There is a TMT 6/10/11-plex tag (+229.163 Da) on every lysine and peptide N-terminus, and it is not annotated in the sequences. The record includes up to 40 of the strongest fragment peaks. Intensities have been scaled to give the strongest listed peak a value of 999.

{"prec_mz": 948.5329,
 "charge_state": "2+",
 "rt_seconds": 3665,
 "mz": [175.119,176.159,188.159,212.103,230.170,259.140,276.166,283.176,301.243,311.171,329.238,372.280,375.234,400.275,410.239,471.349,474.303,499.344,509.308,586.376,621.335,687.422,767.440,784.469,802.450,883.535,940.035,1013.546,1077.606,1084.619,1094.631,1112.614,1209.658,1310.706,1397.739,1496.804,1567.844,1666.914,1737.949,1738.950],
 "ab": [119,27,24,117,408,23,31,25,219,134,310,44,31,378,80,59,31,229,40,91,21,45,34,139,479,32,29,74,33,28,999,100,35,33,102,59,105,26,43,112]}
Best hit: VAVSTDPNVPNVVVTR, firm
Modified residues: only the fixed ones | Precursor mass error: -8.8 ppm | Intensity explained: 95% | Cleavages seen: 13 of 15 | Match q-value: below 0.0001 | Organism: Equus caballus | Residues the ladder does not order: P7-N8, N11-V12
Fragment ions:
- 175.12: y1+
- 212.10: int. PN
- 230.17: whole tag
- 259.14: y2-NH3+
- 276.17: y2+
- 301.24: a1+
- 311.17: int. PNV
- 329.24: b1+
- 372.28: a2+
- 375.23: y3+
- 400.28: b2+
- 410.24: int. VPNV
- 471.35: a3+
- 474.30: y4+
- 499.34: b3+
- 509.31: int. PNVVV
- 586.38: b4+
- 621.34: int. PNVPNV
- 687.42: b5+
- 767.44: y7-NH3+
- 784.47: y7+
- 802.45: b6+
- 883.54: y8+
- 940.04: precursor-NH3++
- 1013.55: b8+
- 1077.61: y10-NH3+
- 1084.62: a9+
- 1094.63: y10+
- 1112.61: b9+
- 1209.66: b10+
- 1310.71: y12+
- 1397.74: y13+
- 1496.80: y14+
- 1567.84: y15+

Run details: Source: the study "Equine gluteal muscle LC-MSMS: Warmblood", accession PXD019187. Sample from Equus caballus. Conditions of this sample: strain: Warmblood; material: gluteus medius muscle; mixed groups: myofibrillar myopathy and control horses in one TMT10 set; extract: RIPA buffer protein extract, tryptic peptides. Cleavage enzyme: trypsin. Instrument used: Q Exactive HF.